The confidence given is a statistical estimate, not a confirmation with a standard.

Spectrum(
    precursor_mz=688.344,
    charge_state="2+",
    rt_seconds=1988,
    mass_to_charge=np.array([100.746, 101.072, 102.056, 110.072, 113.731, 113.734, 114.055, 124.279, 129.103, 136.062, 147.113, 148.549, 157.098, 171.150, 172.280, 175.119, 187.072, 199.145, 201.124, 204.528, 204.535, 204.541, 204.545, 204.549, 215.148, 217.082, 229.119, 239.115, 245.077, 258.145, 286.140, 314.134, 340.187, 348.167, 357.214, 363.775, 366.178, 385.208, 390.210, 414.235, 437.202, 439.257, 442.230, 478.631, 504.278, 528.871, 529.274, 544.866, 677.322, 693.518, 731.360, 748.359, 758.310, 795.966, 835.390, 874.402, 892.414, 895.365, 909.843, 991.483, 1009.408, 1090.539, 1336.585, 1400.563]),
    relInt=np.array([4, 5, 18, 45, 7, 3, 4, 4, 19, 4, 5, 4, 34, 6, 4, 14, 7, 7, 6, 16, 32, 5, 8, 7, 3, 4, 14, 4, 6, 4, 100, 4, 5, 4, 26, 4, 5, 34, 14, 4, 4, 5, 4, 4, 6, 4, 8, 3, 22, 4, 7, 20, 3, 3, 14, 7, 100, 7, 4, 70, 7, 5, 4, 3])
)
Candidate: VGEVVGSAGTEGASR [confident, 99%]
Modified residues: none | Elemental formula: C55H94N18O23 | Calculated mass: 1374.6739 Da | Explained intensity: 65% | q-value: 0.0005
Annotated peaks: {"y1": 175.12, "y4": 390.21, "y7": 677.32, "y8": 748.36, "y9": 835.39, "y10": 892.41, "y11": 991.48, "b2": 157.10, "b3": 286.14, "b4": 385.21, "y10-H2O": 874.40, "a2": 129.10, "a3": 258.15, "a4": 357.21, "internal-VV-CO": 171.15, "internal-GE": 187.07, "internal-VV": 199.15, "internal-EV-CO": 201.12, "internal-EV": 229.12, "Imm-E": 102.06}

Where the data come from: Protease used: trypsin. Acquisition was done on Q Exactive.